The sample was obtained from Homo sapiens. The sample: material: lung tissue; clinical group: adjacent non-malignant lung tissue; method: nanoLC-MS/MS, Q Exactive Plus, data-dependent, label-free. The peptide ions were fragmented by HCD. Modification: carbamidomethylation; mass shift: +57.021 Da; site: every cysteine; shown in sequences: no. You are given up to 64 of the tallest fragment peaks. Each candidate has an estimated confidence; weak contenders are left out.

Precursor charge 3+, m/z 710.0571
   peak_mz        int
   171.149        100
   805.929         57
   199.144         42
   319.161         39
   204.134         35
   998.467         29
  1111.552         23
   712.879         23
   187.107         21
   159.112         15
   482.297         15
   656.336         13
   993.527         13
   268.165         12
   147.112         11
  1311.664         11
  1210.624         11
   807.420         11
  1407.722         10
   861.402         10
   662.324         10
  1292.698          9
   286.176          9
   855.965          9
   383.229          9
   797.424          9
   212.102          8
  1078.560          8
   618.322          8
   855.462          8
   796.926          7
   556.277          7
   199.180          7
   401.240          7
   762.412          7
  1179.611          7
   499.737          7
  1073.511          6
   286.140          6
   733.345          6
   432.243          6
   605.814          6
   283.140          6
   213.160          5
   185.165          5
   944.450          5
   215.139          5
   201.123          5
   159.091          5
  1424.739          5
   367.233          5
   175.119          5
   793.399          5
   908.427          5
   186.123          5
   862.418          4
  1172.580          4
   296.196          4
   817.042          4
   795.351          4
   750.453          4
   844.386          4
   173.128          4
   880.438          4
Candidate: YRVVSVLTVLHQDWLN[+0.9840]GK (confident, 99%)
Mods: deamidation on N16; Formula: C98H154N26O27; Monoisotopic mass: 2127.1477 Da; Explained intensity: 77%; Bond coverage: 15 of 17
Marked peaks:
ion	m/z
y1	147.112
imm(W)	159.091
internal VV-CO	171.149
internal TV-CO	173.128
internal VL-CO	185.165
y2-H2O	186.123
y2-NH3	187.107
internal VV	199.144
internal TV	201.123
y2	204.134
internal VL	213.160
internal LT	215.139
internal VVS-H2O	268.165
internal LN[+0.9840]G	286.140
internal VVS	286.176
y3	319.161
internal SVLT	401.240
y4	432.243
y8 2+	499.737
y9 2+	556.277
y10 2+	605.814
y5	618.322
y11 2+	656.336
y12 2+	712.879
y6	733.345
y13 2+	762.412
y14-H2O 2+	796.926
y14-H2O 2+ iso1	797.424
y14 2+	805.929
y7-NH3	844.386
y15 2+	855.462
y15 2+ iso1	855.965
y7	861.402
y8	998.467
y9	1111.552
y10	1210.624
y11	1311.664
y12-NH3	1407.722
y12	1424.739